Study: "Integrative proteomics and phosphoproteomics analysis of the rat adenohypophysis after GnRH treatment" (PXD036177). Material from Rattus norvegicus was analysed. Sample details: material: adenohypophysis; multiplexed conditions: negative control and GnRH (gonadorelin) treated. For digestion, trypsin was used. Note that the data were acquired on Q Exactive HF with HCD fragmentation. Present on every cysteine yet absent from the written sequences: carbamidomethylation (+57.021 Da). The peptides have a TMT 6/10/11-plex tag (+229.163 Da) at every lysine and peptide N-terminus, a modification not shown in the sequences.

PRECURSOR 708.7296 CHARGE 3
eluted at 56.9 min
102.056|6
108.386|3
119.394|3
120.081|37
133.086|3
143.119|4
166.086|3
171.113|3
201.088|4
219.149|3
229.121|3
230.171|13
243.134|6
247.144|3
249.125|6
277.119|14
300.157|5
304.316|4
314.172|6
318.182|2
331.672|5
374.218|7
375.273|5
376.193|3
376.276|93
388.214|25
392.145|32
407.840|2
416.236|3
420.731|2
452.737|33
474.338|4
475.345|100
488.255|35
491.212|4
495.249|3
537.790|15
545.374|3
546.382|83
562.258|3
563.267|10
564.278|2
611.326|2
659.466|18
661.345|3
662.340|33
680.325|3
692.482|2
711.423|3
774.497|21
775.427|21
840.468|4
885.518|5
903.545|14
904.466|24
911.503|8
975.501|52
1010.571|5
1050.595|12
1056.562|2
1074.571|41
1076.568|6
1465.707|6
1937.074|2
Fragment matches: 102.06 = imm. E, 120.08 = imm. F, 143.12 = AV-CO internal, 171.11 = AV internal, 201.09 = EA internal, 219.15 = VF-CO internal, 229.12 = DL internal, 230.17 = tag ion, 243.13 = IE internal, 247.14 = VF internal, 249.13 = FE-CO internal, 277.12 = FE internal, 300.16 = EAV internal, 314.17 = IEA internal, 318.18 = AVF internal, 376.28 = y1, 392.15 = FED internal, 416.24 = b2, 475.35 = y2, 491.21 = VFED internal, 546.38 = y3, 563.27 = b3, 659.47 = y4, 662.34 = b4, 711.42 = b5-CH4SO, 774.50 = y5, 775.43 = b5, 840.47 = b6-CH4SO, 885.52 = y6-H2O, 903.55 = y6, 904.47 = b6, 911.50 = b7-CH4SO, 975.50 = b7, 1010.57 = b8-CH4SO, 1050.60 = y7, 1056.56 = b8-H2O, 1074.57 = b8, 1465.71 = b11
Proposed sequence: ADM(ox)VIEAVFEDLAVK
Probability correct: 0.99
Calculated monoisotopic mass: 2123.1590 Da
Error: +3.8 ppm
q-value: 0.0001
Protein: Trifunctional enzyme subunit alpha, mitochondrial (Hadha, Q64428)
Position in protein: 441-455
Species: Rattus norvegicus
Observed mass: 2123.167 Da
Order not shown by the fragments: A1-D2